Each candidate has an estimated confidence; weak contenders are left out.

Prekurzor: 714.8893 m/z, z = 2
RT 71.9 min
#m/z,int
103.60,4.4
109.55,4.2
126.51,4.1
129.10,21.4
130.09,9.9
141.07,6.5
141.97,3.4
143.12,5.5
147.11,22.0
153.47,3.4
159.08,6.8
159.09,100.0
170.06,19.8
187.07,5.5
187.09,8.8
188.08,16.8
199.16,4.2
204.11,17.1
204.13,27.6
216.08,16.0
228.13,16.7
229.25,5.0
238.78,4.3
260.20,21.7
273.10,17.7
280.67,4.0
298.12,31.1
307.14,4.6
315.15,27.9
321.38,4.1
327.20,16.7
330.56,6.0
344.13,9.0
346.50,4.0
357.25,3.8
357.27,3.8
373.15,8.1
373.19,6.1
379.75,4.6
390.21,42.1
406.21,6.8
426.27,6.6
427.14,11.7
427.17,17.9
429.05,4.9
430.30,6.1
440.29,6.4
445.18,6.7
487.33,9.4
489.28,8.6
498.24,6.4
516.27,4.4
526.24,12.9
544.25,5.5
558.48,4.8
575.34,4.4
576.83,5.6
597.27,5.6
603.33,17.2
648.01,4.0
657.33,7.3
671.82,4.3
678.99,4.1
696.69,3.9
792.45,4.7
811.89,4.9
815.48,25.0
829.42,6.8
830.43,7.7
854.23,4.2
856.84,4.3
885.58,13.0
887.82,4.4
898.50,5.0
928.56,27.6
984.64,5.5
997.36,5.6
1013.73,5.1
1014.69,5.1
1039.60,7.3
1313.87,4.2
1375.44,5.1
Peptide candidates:
* GEWQLVLNVWGK [firm, 99%]
Modifications: none | Calculated mass: 1427.7561 Da | Error: +5.5 ppm | Intensity explained: 43% | Bond coverage: 9 of 11 | Taxon: Homo sapiens | Observed mass: 1427.764 Da
Ions assigned:
159.09 W immonium
390.21 y3
204.13 y2
928.56 y8
815.48 y7
147.11 y1
129.10 y1-H2O
603.33 y5
327.20 internal-VLN
130.09 y1-NH3
489.28 y4
373.15 b3
1039.60 y9-NH3
159.08 a2
426.27 internal-VLNV
440.29 internal-LVLN
373.19 y3-NH3
597.27 b5-NH3
187.07 b2

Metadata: The sample comes from Homo sapiens. Recorded for this sample: clinical group: histologically normal; time: adult; material: heart; extract: SDS-PAGE gel protein fractionation; method: gel fractionation, LTQ Orbitrap Velos; fraction: 23. Fragment ions were generated by HCD.